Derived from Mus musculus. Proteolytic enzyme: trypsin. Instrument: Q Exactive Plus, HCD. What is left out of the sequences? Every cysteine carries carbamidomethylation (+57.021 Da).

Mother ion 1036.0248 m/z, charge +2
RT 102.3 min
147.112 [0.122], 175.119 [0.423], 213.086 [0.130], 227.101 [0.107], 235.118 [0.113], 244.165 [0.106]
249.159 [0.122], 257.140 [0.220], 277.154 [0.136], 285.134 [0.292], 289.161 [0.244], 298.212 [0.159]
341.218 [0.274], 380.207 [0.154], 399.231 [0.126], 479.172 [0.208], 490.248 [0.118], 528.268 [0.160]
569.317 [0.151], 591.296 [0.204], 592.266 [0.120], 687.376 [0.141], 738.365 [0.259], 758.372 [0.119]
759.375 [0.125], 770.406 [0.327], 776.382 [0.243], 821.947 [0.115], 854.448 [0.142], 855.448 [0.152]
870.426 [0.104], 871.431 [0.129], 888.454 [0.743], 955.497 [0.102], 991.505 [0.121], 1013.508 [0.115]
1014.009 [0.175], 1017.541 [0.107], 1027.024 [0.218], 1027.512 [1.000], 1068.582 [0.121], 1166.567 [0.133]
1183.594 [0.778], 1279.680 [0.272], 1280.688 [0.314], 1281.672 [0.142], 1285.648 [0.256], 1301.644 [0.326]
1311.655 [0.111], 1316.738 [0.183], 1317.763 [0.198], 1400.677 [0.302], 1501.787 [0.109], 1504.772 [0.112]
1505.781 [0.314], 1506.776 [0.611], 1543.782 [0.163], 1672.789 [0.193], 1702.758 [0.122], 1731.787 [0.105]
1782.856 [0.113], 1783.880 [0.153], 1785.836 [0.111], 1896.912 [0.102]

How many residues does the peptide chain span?
The peptide has 17 residues.

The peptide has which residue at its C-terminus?
R (arginine).

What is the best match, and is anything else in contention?
RIEELEGQLDQLTQENR
Confidence: 0.99

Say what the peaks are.
y1: 175.119
y2: 289.161
b3: 399.231
b4: 528.268
b6: 770.406
y7-H2O: 870.426
y7-NH3: 871.431
y7: 888.454
b8: 955.497
p-H2O^2: 1027.024
p-NH3^2: 1027.512
b9: 1068.582
b10-NH3: 1166.567
b10: 1183.594
y11: 1301.644
b11: 1311.655
y13: 1543.782
y14: 1672.789
b15: 1782.856
y15-H2O: 1783.880
b16: 1896.912

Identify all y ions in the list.
y1, y2, y7, y11, y13 and y14.

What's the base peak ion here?
m/z 1027.512, ion p-NH3^2, the whole peptide after loss of ammonia.

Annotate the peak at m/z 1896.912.
The annotation at m/z 1896.912 is b16, which stands for the first 16 residues (RIEELEGQLDQLTQEN), charge 1+.

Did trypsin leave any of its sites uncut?
1, located after R1.